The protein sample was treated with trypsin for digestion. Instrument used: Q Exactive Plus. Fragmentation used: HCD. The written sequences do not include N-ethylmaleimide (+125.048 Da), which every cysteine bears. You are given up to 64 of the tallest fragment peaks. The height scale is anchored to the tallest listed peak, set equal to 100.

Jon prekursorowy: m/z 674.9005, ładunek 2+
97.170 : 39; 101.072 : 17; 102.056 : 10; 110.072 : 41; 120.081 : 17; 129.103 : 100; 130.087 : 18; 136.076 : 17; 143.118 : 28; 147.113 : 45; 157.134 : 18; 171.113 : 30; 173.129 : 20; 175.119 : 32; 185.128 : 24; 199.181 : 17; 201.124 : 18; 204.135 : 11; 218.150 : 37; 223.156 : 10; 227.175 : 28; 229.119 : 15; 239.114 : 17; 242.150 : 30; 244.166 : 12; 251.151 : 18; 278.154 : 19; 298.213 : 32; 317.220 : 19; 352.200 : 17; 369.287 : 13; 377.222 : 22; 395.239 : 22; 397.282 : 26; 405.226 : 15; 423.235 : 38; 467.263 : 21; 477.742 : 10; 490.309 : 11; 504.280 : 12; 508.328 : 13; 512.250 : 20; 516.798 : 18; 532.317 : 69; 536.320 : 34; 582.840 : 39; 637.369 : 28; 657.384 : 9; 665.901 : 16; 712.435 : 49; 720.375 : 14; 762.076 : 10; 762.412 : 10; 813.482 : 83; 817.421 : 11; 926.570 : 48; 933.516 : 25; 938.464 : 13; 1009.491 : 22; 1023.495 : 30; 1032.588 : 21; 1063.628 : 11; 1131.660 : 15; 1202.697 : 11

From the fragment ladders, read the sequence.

Precursor neutral mass is 1347.786 Da (m/z 674.9005, charge state 2+).

Take water plus a proton (19.018) as the start and read the y series from the C-terminus:
y1 147.113: +128.095 = K
y2 218.150: +71.037 = A
y3 317.220: +99.070 = V
y(n) 712.435: +395.215 = a gap (residues unknown)
y(n) 813.482: +101.047 = T
y(n) 926.570: +113.088 = L/I
y(n) 1063.628: +137.058 = H
From: last y ion; to: whole peptide (MH+); difference: 285.17 = a gap consistent with V + W

From a start of one proton (1.007), the b ions read from the N-terminal end:
b2 185.128: +184.121 = a gap consistent with A + L/I
b4 423.235: +238.107 = a gap consistent with H + T
b5 536.320: +113.085 = L/I
b6 637.369: +101.049 = T
b(n) 933.516: +296.147 = a gap (residues unknown)
b(n) 1032.588: +99.072 = V
b(n) 1131.660: +99.072 = V
b(n) 1202.697: +71.037 = A
Last b ion to whole peptide (MH+, less water): 128.09 = K

Given the precursor mass, the b ion at 185.128 and the y ion at 1063.628 break bonds that are 101.05 apart: T

What the steps support is [184.121 Da]THLT[296.147 Da]VVAK; they leave the rest open. L = Leu or Ile.

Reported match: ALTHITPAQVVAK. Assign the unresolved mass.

AL accounts for the 184.121 gap (calc. 184.121).
PAQ accounts for the 296.147 gap (calc. 296.148).
The peptide's calculated mass is 1347.787 Da.

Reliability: very high
Labelled peaks: imm(Q) = 101.072; imm(H) = 110.072; y1-18 = 129.103; y1-17 = 130.087; int. VA-28 = 143.118; y1 = 147.113; a2 = 157.134; int. VA = 171.113; b2 = 185.128; y2-17 = 201.124; y2 = 218.150; int. HI-28 = 223.156; int. TH = 239.114; int. HI = 251.151; y3 = 317.220; int. LTH = 352.200; a4 = 395.239; b4-18 = 405.226; b4 = 423.235; b9^2 = 467.263; a5 = 508.328; b10^2 = 516.798; y10^2 = 532.317; b5 = 536.320; y11^2 = 582.840; b6 = 637.369; precursor-18^2 = 665.901; y7 = 712.435; y8 = 813.482; y9 = 926.570; b9 = 933.516; b10 = 1032.588; y10 = 1063.628; b11 = 1131.660; b12 = 1202.697